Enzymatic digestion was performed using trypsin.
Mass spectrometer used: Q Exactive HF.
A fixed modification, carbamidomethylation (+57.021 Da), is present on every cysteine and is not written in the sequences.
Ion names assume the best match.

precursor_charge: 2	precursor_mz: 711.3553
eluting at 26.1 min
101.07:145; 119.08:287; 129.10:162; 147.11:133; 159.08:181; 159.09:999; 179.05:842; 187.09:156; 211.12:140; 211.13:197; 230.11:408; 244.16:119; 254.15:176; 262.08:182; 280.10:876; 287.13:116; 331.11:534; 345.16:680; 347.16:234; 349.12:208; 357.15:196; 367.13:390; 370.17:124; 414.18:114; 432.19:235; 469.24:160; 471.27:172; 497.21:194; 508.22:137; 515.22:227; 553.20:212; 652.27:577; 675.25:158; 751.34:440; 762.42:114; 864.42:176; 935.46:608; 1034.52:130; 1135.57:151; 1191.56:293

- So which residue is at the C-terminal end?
  Lysine, i.e. K.

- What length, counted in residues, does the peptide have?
  15 amino acid residues.

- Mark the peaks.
    147.11 y1 +K
  508.22 y5
  652.27 y7 +GS
  751.34 y8 +V
  864.42 y9 +L
  935.46 y10 +A
  1034.52 y11 +V
  1135.57 y12 +T
  159.08 b2 +TG
  287.13 b3 +Q
  129.10 y1-H2O
  370.17 b4-H2O
  469.24 b5-H2O
  101.07 Imm-Q

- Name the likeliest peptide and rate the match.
  #1 TGQTVALVGSSGCGK 99%

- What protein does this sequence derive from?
  ATP-dependent translocase ABCB1-like (LOC116301227, A0A6P8IH00, Actinia tenebrosa), residues 1101 to 1115.

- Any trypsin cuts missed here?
  No missed cleavages.